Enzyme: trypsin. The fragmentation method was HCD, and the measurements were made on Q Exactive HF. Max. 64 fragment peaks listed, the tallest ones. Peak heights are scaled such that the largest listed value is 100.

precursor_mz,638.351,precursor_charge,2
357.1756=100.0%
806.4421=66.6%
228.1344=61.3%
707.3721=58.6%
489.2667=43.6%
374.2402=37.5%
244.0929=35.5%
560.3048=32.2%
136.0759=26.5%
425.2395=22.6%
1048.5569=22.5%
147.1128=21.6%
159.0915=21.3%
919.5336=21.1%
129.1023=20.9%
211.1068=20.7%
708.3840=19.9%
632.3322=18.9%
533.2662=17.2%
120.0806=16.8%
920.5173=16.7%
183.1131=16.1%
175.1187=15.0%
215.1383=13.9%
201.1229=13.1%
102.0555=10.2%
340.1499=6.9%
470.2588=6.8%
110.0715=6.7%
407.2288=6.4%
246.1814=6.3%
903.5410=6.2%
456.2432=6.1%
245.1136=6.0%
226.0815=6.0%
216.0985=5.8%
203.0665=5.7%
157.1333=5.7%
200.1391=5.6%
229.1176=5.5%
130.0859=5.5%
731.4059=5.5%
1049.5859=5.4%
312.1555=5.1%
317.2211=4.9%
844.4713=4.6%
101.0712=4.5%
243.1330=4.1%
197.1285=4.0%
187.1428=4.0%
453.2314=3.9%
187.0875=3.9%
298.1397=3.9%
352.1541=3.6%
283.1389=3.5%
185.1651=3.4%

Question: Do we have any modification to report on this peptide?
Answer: Yes. On the peptide: deamidation on N8.

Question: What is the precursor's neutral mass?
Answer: 1274.687 Da, found by subtracting 1.00728 from the m/z and multiplying the difference by 2.

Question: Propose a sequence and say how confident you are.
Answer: INEIVFAN[Deamidated]GAVK
Reliability: 0.99

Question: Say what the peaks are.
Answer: 102.0555 [E immonium], 120.0806 [F immonium], 129.1023 [y1-H2O+], 130.0859 [y1-NH3+], 147.1128 [y1+], 200.1391 [a2+], 211.1068 [b2-NH3+], 215.1383 [int(EI-CO)], 216.0985 [int(NE-CO)], 226.0815 [int(NE-H2O)], 228.1344 [b2+], 243.1330 [int(EI)], 244.0929 [int(NE)], 246.1814 [y2+], 317.2211 [y3+], 340.1499 [b3-NH3+], 357.1756 [b3+], 374.2402 [y4+], 453.2314 [b4-NH3+], 456.2432 [int(NEIV)], 470.2588 [b4+], 489.2667 [y5+], 560.3048 [y6+], 707.3721 [y7+], 806.4421 [y8+], 919.5336 [y9+]

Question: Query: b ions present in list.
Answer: b2, b3 and b4.